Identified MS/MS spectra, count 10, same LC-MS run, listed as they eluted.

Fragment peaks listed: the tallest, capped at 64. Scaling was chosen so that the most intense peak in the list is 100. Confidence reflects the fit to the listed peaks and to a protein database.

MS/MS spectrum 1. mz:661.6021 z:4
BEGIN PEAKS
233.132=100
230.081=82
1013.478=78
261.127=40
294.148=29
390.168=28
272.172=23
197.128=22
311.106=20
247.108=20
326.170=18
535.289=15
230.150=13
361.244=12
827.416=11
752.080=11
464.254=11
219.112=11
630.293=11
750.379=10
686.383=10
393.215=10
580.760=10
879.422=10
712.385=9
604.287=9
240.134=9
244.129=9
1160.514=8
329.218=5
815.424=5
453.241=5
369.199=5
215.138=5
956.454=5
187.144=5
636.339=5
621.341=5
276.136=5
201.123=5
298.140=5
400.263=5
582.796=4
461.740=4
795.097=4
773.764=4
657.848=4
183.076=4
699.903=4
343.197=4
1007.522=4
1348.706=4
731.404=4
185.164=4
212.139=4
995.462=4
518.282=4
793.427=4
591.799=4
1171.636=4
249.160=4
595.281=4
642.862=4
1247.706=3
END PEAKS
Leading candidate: M(+15.99)LEAGIKGQHTIIVEKENTAAVM(+15.99)K
Probability: 0.99
Assigned peaks:
a2 233.132
b2 261.127
y2 294.148
b3 390.168
b2-CH4SO 197.128
b3-CH4SO 326.170
y5 535.289
y2-CH4SO 230.150
y21³⁺ 752.080
y4 464.254
y7 750.379
y7-CH4SO 686.383
y3 393.215
y8 879.422
TAA internal 244.129
y3-CH4SO 329.218
y8-CH4SO 815.424
y6 636.339
y2-H2O 276.136
b11-H2O²⁺ 582.796
y22³⁺ 795.097
TAAV internal 343.197
y9 1007.522
y12 1348.706
y13²⁺ 731.404
b11²⁺ 591.799
y11-CH4SO 1171.636

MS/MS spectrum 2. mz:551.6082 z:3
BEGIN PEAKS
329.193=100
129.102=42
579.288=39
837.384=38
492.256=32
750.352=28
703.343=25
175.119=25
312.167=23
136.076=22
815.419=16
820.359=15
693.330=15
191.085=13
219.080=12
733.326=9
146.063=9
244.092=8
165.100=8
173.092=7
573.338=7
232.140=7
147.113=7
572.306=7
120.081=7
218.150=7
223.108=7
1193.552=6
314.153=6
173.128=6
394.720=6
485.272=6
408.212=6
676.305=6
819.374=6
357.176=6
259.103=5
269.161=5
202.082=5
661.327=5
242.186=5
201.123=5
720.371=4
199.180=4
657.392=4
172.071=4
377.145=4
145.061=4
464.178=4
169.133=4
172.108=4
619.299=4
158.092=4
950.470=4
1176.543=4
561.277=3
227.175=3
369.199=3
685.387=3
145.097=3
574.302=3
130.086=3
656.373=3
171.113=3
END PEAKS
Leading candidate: MSLKNELSGNSYPGR
Probability: 0.99
Assigned peaks:
y3 329.193
y5 579.288
y8 837.384
y4 492.256
y7 750.352
b6 703.343
y1 175.119
y3-NH3 312.167
Imm-Y 136.076
y8-NH3 820.359
y6 693.330
a2 191.085
b2 219.080
y7-NH3 733.326
NE internal 244.092
y3²⁺ 165.100
y2 232.140
y11 1193.552
b3-H2O 314.153
SL-CO internal 173.128
LKNE internal 485.272
y6-NH3 676.305
y8-H2O 819.374
NEL internal 357.176
SGN internal 259.103
NS internal 202.082
y12²⁺ 661.327
LK internal 242.186
SL internal 201.123
GN internal 172.071
SG internal 145.061
y1-NH3 158.092
y9 950.470
y5-H2O 561.277
b5 574.302

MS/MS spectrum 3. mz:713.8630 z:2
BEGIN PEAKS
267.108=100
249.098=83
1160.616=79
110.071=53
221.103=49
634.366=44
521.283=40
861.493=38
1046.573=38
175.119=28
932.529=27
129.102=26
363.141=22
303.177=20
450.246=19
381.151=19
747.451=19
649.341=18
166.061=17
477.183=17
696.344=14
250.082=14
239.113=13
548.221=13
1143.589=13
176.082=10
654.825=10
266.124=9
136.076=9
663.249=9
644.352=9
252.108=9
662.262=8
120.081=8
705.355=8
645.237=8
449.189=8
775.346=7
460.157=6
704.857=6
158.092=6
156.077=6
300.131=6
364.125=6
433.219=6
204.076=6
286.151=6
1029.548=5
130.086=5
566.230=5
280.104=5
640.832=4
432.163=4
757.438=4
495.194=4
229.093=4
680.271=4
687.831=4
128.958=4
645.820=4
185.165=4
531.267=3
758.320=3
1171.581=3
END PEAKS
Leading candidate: EHNNANIIAFGAR
Probability: 0.99
Assigned peaks:
b2 267.108
b2-H2O 249.098
y11 1160.616
Imm-H 110.071
y6 634.366
y5 521.283
y8 861.493
y10 1046.573
y1 175.119
y9 932.529
b3-H2O 363.141
y3 303.177
y4 450.246
b3 381.151
y7 747.451
y12²⁺ 649.341
b4-H2O 477.183
a2 239.113
b5-H2O 548.221
y11-NH3 1143.589
b6-NH3 663.249
HN internal 252.108
b6-H2O 662.262
Imm-F 120.081
precursor-NH3²⁺ 705.355
b7-H2O 775.346
precursor-H2O²⁺ 704.857
y1-NH3 158.092
NNA internal 300.131
b3-NH3 364.125
y4-NH3 433.219
y3-NH3 286.151
y10-NH3 1029.548
b5 566.230
y12-NH3²⁺ 640.832
b4 495.194
NN internal 229.093
b6 680.271

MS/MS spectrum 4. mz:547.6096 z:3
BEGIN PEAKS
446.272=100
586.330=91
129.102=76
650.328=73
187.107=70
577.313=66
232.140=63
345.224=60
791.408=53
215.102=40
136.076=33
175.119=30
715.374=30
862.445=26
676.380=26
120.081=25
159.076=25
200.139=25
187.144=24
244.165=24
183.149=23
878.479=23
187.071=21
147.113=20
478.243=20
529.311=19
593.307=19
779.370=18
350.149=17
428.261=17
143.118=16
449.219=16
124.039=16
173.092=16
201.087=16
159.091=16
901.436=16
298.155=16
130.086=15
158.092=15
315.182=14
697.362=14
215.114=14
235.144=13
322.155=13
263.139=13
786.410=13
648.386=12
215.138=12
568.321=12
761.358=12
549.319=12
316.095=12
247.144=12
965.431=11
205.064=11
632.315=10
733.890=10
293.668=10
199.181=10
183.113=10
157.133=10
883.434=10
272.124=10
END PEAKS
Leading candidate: KWYVVDAEGM(+15.99)TLGR
Probability: 0.99
Assigned peaks:
y4 446.272
y6-CH4SO 586.330
y6 650.328
VD-CO internal 187.107
b4 577.313
y2 232.140
y3 345.224
b6 791.408
VD internal 215.102
Imm-Y 136.076
y1 175.119
y7-CH4SO 715.374
b7 862.445
b5 676.380
DA-CO internal 159.076
TL-CO internal 187.144
DA internal 187.071
b3 478.243
y5-CH4SO 529.311
y5 593.307
y7 779.370
WY internal 350.149
y4-H2O 428.261
WYV internal 449.219
AE-CO internal 173.092
AE internal 201.087
Imm-W 159.091
y9-CH4SO 901.436
b2-NH3 298.155
b2²⁺ 158.092
b2 315.182
y2-NH3 215.114
YV-CO internal 235.144
WY-CO internal 322.155
YV internal 263.139
y8-CH4SO 786.410
a5 648.386
TL internal 215.138
y7-H2O 761.358
a4 549.319
y9 965.431
GM(+15.99) internal 205.064
y6-H2O 632.315

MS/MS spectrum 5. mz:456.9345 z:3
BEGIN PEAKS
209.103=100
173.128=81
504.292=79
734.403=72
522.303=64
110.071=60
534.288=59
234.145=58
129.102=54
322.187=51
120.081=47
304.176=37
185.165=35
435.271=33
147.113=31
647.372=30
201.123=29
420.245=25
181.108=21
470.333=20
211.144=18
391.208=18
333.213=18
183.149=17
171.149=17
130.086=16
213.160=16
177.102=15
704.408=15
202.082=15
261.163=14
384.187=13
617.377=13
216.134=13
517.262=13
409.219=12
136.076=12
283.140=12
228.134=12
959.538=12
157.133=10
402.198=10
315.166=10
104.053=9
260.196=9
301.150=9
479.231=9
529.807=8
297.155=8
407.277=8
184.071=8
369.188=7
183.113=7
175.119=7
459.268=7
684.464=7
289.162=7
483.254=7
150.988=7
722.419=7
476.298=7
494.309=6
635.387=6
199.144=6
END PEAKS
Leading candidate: HALLSISLNSVSK
Probability: 0.99
Assigned peaks:
b2 209.103
LS-CO internal 173.128
b5-H2O 504.292
y7 734.403
b5 522.303
Imm-H 110.071
y5 534.288
y2 234.145
y1-H2O 129.102
b3 322.187
b3-H2O 304.176
b4 435.271
y1 147.113
y6 647.372
LS internal 201.123
y4 420.245
a2 181.108
y3 333.213
y1-NH3 130.086
b7-H2O 704.408
NS internal 202.082
b6-H2O 617.377
y2-H2O 216.134
y5-NH3 517.262
NSV-H2O internal 283.140
LN internal 228.134
SLNS internal 402.198
SLN internal 315.166
NSV internal 301.150
SLN-H2O internal 297.155
a4 407.277
NS-H2O internal 184.071
LS-H2O internal 183.113
b7 722.419
a5 494.309
b6 635.387

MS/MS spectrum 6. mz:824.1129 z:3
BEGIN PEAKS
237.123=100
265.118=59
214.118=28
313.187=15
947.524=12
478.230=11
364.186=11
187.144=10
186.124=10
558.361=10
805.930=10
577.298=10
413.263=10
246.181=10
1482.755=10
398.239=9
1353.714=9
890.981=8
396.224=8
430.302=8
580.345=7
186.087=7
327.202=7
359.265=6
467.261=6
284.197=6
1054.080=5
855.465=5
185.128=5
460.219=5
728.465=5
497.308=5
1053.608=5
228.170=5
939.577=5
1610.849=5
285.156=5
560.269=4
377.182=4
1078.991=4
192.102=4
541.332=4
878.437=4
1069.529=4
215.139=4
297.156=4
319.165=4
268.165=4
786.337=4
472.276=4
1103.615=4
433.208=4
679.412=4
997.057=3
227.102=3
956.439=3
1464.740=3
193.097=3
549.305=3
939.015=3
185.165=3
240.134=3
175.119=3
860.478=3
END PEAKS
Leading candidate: TYVNVIAVKEGNENNPGIQALVK
Probability: 0.99
Assigned peaks:
a2 237.123
b2 265.118
VN internal 214.118
VNV internal 313.187
y18²⁺ 947.524
b4 478.230
b3 364.186
VN-CO internal 186.124
y5 558.361
y15²⁺ 805.930
b5 577.298
y8²⁺ 413.263
y2 246.181
y14 1482.755
NVIA internal 398.239
y13 1353.714
y17²⁺ 890.981
PGIQ internal 396.224
y4 430.302
PGIQAL internal 580.345
NVI internal 327.202
y3 359.265
PGIQA internal 467.261
VIA internal 284.197
y20²⁺ 1054.080
y16²⁺ 855.465
IA internal 185.128
b4-H2O 460.219
y7 728.465
y10 1053.608
y2-H2O 228.170
y15 1610.849
b5-NH3 560.269
YVN internal 377.182
y5-NH3 541.332
PGI internal 268.165
y21²⁺ 1103.615
y19²⁺ 997.057
y14-H2O 1464.740
a5 549.305
y18-NH3²⁺ 939.015

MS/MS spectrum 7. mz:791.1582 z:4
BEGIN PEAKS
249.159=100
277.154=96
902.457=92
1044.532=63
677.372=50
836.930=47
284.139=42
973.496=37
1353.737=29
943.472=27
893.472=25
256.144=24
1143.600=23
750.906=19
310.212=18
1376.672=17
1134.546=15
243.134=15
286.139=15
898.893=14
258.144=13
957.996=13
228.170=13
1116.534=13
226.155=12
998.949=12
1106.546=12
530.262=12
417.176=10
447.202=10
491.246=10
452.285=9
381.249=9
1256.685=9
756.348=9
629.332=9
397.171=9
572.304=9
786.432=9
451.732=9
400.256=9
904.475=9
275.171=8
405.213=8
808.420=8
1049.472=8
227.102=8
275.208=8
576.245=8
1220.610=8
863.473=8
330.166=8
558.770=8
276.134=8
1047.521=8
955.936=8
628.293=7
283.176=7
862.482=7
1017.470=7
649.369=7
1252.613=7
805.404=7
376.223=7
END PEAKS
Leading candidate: VKTGLTADC(+57.02)TSLEIGDFPLVAAPGKESEQK
Probability: 0.99
Assigned peaks:
y8 902.457
y10 1044.532
y13²⁺ 677.372
y16²⁺ 836.930
y9 973.496
y13 1353.737
y17²⁺ 893.472
y11 1143.600
y14²⁺ 750.906
PLV internal 310.212
b13 1376.672
b11 1134.546
LE internal 243.134
IGD internal 286.139
y2-NH3 258.144
y18²⁺ 957.996
b2 228.170
b11-H2O 1116.534
a11 1106.546
GDFP internal 417.176
y4 491.246
PLVAA internal 452.285
PLVA internal 381.249
y12 1256.685
y11²⁺ 572.304
b8 786.432
y8²⁺ 451.732
KTGL internal 400.256
y2 275.171
y15²⁺ 808.420
SLE internal 330.166
b11-H2O²⁺ 558.770
b10 1047.521
PGKESE internal 628.293
PGK internal 283.176
y7 805.404

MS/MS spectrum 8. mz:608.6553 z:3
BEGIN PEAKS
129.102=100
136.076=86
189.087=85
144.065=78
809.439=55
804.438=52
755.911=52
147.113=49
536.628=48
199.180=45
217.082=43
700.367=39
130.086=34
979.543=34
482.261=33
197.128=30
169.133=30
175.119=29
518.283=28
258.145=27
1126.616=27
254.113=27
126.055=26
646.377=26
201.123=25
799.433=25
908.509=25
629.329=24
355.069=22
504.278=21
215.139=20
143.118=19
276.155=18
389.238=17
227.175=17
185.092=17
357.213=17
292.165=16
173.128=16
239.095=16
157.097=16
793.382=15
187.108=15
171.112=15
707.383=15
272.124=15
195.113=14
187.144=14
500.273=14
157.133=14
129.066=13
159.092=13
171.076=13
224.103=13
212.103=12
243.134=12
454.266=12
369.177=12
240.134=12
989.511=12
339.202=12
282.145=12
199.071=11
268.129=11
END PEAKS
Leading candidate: DTPPSSLFAVYKELEK
Probability: 0.99
Assigned peaks:
y1-H2O 129.102
Imm-Y 136.076
a2 189.087
y6 809.439
y14²⁺ 804.438
y13²⁺ 755.911
y1 147.113
y14³⁺ 536.628
b2 217.082
y1-NH3 130.086
y8 979.543
PPSSL internal 482.261
y4 518.283
y2-H2O 258.145
y9 1126.616
PSS-H2O internal 254.113
y5 646.377
SL internal 201.123
y7 908.509
PPSSLF internal 629.329
y13³⁺ 504.278
EL-CO internal 215.139
AV-CO internal 143.118
y2 276.155
y3 389.238
PS internal 185.092
YK internal 292.165
SL-CO internal 173.128
PS-CO internal 157.097
AV internal 171.112
y12²⁺ 707.383
PSS internal 272.124
PP internal 195.113
y4-H2O 500.273
EL internal 243.134
PPSS internal 369.177
PPS internal 282.145
b2-H2O 199.071

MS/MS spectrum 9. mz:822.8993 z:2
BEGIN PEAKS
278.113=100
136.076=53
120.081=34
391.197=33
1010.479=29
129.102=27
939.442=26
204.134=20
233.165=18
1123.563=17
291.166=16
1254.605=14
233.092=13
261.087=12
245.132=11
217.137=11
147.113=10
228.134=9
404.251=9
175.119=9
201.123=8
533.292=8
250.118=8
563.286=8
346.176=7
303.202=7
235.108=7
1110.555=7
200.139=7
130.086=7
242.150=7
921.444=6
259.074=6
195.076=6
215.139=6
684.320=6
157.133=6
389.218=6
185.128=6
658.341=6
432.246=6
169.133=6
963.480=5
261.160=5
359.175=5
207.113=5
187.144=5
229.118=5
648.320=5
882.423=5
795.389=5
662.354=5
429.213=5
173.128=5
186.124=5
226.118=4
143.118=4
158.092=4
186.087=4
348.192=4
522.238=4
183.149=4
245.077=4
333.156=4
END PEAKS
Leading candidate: YNIMLAGSFDELSGK
Probability: 0.99
Assigned peaks:
b2 278.113
Imm-Y 136.076
Imm-F 120.081
b3 391.197
y10 1010.479
y1-H2O 129.102
y9 939.442
y2 204.134
y11 1123.563
y3 291.166
y12 1254.605
b2-NH3 261.087
IM internal 245.132
IM-CO internal 217.137
y1 147.113
NI internal 228.134
y4 404.251
LS internal 201.123
y5 533.292
a2 250.118
SF internal 235.108
NI-CO internal 200.139
y1-NH3 130.086
LAG internal 242.150
LA-CO internal 157.133
LA internal 185.128
NIM internal 359.175
SF-CO internal 207.113
y6 648.320
y8 882.423
y7 795.389
LS-CO internal 173.128
y2-H2O 186.124
b4 522.238
DE internal 245.077

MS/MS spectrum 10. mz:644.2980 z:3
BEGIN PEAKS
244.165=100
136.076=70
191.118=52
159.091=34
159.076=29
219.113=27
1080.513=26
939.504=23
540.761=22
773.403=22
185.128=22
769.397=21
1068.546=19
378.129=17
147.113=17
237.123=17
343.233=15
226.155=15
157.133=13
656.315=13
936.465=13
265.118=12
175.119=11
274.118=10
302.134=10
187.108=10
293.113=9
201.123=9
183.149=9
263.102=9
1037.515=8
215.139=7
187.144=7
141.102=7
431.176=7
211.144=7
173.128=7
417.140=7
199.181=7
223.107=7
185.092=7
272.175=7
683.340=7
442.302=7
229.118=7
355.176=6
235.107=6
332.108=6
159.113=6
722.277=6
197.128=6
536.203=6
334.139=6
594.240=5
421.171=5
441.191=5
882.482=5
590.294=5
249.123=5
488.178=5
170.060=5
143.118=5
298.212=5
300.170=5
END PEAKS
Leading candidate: SAFDDWATTYESDVVPK
Probability: 0.99
Assigned peaks:
y2 244.165
Imm-Y 136.076
Imm-W 159.091
b2 159.076
y7 773.403
FDD internal 378.129
y1 147.113
y3 343.233
y2-H2O 226.155
y8 936.465
SDV internal 302.134
y9 1037.515
ESDV internal 431.176
DDW internal 417.140
y4 442.302
ESD internal 332.108
b6 722.277
b5 536.203
AFD internal 334.139
b4 421.171
DDWA internal 488.178
Probable co-eluting peptide: AFEGLLNRYFG (2+, m/z 643.83): b2 219.113, y2 223.107, y5 656.315, y6 769.397, y7 882.482, y8 939.504, y9 1068.546

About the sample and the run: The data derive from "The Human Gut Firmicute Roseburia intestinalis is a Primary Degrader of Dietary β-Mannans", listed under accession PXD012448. Sample species: Roseburia intestinalis L1-82. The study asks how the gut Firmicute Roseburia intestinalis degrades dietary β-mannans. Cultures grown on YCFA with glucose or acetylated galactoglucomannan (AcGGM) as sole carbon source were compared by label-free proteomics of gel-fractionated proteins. Recorded for this sample: strain: L1-82; genome: PRJNA30005; medium: YCFA with 0.5% glucose; time: mid-exponential phase. Digestion was done with trypsin. The fragmentation method was HCD, and the measurements were made on Q Exactive.